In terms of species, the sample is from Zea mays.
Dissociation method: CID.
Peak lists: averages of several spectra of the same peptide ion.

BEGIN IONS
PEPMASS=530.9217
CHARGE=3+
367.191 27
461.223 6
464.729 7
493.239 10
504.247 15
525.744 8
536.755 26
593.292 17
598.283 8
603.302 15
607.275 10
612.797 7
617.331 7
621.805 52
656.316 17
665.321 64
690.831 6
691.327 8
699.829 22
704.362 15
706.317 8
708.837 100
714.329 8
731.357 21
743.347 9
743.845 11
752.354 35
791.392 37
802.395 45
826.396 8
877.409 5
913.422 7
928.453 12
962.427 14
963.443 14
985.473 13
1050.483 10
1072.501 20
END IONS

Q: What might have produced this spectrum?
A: SSSSGLSGHSSLHYGK - very strong

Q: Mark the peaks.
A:
y_14(2+)	708.837
y_13(2+)	665.321
y_12(2+)	621.805
y_7	791.392
y_15(2+)	752.354
y_3	367.191
y_10(2+)	536.755
y_14-18(2+)	699.829
y_10	1072.501
y_13-18(2+)	656.316
y_11(2+)	593.292
y_6	704.362
y_4	504.247
y_9	985.473
y_8	928.453
y_15-17(2+)	743.845
y_9(2+)	493.239
y_15-18(2+)	743.347
y_8(2+)	464.729
y_5	617.331

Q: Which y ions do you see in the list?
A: y3, y4, y5, y6, y7, y8, y9, y10, y11, y12, y13, y14 and y15.

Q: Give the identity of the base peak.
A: The ion y_14(2+) gives the peak at m/z 708.837; it corresponds to the last 14 residues (SSGLSGHSSLHYGK), charge 2+.

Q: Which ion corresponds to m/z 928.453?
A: The peak at m/z 928.453 comes from y_8, that is, the last 8 residues (HSSLHYGK), charge 1+.